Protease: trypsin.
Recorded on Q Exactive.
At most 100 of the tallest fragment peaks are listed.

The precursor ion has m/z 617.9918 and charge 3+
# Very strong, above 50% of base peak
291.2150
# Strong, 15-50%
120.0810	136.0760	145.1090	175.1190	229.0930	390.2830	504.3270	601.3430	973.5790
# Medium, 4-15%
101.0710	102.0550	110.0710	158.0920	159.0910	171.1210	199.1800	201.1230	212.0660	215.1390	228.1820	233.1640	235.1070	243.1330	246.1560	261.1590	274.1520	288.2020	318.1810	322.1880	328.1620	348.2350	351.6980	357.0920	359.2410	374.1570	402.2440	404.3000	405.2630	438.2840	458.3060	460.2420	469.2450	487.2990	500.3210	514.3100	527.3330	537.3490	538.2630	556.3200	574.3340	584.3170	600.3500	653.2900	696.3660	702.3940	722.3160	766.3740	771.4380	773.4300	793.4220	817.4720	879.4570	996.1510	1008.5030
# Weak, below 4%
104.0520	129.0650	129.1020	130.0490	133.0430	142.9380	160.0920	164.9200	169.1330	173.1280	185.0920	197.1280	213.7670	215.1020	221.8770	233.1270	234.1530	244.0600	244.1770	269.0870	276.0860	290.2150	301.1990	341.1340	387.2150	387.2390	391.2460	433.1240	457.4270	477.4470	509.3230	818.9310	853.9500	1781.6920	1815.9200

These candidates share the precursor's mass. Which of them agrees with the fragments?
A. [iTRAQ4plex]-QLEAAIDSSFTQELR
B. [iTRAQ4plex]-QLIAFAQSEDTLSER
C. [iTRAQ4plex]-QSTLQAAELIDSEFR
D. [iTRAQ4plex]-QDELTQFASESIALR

Result: C, [iTRAQ4plex]-QSTLQAAELIDSEFR.

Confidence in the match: confident, 99%
Labelled peaks:
101.0710 immonium Q
102.0550 immonium E
120.0810 immonium F
145.1090 cleaved tag
158.0920 y1-17
175.1190 y1
322.1880 y2
538.2630 y4
556.3200 b4-18
574.3340 b4
653.2900 y5
696.3660 y12^2
702.3940 b5
766.3740 y6
773.4300 b6
879.4570 y7
1008.5030 y8